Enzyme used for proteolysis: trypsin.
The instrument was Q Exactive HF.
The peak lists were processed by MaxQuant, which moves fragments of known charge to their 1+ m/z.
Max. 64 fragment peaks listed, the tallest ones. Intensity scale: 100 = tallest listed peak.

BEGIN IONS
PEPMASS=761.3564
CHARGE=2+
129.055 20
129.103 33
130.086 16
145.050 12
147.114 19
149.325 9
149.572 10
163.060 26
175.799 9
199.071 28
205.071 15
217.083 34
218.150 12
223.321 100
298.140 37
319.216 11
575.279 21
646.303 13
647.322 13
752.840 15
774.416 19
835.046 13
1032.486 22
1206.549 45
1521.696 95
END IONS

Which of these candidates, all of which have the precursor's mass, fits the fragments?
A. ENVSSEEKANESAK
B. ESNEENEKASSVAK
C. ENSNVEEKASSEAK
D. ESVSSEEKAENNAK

The answer is D.

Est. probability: 0.99
Assignments: y1 at 147.114 | y2 at 218.150 | y5 at 575.279 | y6 at 646.303 | y7 at 774.416 | y9 at 1032.486 | y11 at 1206.549 | b2 at 217.083 | y1-H2O at 129.103 | y1-NH3 at 130.086 | b2-H2O at 199.071 | b3-H2O at 298.140 | parent-NH3^2+ at 752.840 | parent at 1521.696